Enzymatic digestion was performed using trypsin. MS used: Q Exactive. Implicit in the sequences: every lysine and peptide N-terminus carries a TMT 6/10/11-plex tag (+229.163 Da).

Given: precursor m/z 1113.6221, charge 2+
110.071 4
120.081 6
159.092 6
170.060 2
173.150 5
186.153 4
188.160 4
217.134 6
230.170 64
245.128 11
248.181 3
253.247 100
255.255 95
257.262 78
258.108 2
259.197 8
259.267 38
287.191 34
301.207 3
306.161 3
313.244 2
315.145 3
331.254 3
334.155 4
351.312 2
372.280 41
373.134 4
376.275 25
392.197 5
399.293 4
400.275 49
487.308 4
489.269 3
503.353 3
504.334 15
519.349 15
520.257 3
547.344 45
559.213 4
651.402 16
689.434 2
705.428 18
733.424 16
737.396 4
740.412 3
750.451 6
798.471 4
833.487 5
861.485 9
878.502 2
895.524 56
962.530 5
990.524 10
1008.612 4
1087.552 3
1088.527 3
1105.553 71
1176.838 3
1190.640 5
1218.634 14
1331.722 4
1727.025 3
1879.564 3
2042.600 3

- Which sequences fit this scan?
  * GIFWQEDIIPFFQK - 99%

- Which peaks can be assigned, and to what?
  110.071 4 ?
120.081 6 immonium F
159.092 6 immonium W
170.060 2 ?
173.150 5 ?
186.153 4 ?
188.160 4 ?
217.134 6 internal PF-CO
230.170 64 tag ion
245.128 11 internal PF
248.181 3 ?
253.247 100 ?
255.255 95 ?
257.262 78 ?
258.108 2 internal QE
259.197 8 a1
259.267 38 ?
287.191 34 b1
301.207 3 ?
306.161 3 internal FW-CO
313.244 2 ?
315.145 3 internal WQ
331.254 3 ?
334.155 4 internal FW
351.312 2 ?
372.280 41 a2
373.134 4 internal QED
376.275 25 y1
392.197 5 internal PFF
399.293 4 ?
400.275 49 b2
487.308 4 y2-NH3
489.269 3 ?
503.353 3 ?
504.334 15 y2
519.349 15 a3
520.257 3 internal PFFQ
547.344 45 b3
559.213 4 internal WQED
651.402 16 y3
689.434 2 ?
705.428 18 a4
733.424 16 b4
737.396 4 ?
740.412 3 ?
750.451 6 ?
798.471 4 y4
833.487 5 a5
861.485 9 b5
878.502 2 y5-NH3
895.524 56 y5
962.530 5 a6
990.524 10 b6
1008.612 4 y6
1087.552 3 ?
1088.527 3 b7-NH3
1105.553 71 b7
1176.838 3 ?
1190.640 5 a8
1218.634 14 b8
1331.722 4 b9
1727.025 3 ?
1879.564 3 ?
2042.600 3 ?